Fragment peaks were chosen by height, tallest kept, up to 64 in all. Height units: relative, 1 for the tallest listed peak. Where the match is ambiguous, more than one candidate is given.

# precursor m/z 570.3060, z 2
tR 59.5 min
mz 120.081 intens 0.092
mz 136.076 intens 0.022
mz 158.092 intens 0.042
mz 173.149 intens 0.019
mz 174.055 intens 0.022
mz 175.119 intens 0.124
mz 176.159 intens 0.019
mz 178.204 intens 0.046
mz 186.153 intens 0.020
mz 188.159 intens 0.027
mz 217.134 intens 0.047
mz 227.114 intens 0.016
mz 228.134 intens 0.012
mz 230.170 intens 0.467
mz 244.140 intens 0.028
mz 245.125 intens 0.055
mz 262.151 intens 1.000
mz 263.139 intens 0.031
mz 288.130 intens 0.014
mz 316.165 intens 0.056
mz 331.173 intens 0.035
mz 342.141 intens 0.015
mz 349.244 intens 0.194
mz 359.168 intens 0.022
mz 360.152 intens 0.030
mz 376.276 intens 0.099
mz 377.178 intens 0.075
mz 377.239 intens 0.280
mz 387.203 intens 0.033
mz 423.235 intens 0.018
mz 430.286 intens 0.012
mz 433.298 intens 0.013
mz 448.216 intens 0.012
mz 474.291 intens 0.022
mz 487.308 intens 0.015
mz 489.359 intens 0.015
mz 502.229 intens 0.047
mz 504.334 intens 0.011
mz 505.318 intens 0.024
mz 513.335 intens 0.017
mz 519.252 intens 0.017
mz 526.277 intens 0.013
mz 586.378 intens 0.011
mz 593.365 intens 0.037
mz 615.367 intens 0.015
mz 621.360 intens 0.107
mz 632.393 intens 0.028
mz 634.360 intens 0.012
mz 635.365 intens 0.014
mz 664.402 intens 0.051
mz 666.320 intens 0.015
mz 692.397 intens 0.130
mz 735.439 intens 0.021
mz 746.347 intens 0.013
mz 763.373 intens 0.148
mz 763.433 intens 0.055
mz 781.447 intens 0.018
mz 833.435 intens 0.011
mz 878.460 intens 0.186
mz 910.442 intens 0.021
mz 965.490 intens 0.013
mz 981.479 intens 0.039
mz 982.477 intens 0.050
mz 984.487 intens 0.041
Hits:
* [+229.1629]-FPFAAN[+0.9840]SR (prob. 0.99)
Modified residues: a TMT 6/10/11-plex tag on the N-terminus and deamidation on N6
Formula: C50[13C]4H79N12[15N]O14
Calculated mass: 1138.5974 Da
Matched intensity: 80%
Bonds covered: 7 of 7
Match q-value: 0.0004
Organism: Mus musculus
Measured neutral mass: 1138.597 Da
Order not shown by the fragments: none
Assigned peaks: 120.081 = imm F | 158.092 = y1-NH3 | 175.119 = y1 | 230.170 = cleaved tag | 244.140 = y2-H2O | 245.125 = y2-NH3 | 262.151 = y2 | 316.165 = int(PFA) | 349.244 = a1 | 359.168 = y3-H2O | 360.152 = y3-NH3 | 377.178 = y3 | 377.239 = b1 | 387.203 = int(PFAA) | 448.216 = y4 | 474.291 = b2 | 502.229 = y5-NH3 | 519.252 = y5 | 593.365 = a3 | 621.360 = b3 | 664.402 = a4 | 666.320 = y6 | 692.397 = b4 | 735.439 = a5 | 746.347 = y7-NH3 | 763.373 = y7 | 763.433 = b5 | 878.460 = b6 | 965.490 = b7

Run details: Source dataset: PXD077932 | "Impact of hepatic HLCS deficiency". The biological material was derived from Mus musculus. Experimental condition: run type: fraction series; material: liver; genotype: Hlcs floxed; time: 24 h fasted; tmt mix: eGFP-injected control and iCre-injected Hlcs liver knockout; fraction: 9. The digestion used trypsin. The mass spectrometer used was Orbitrap Fusion Lumos, with HCD as the fragmentation method.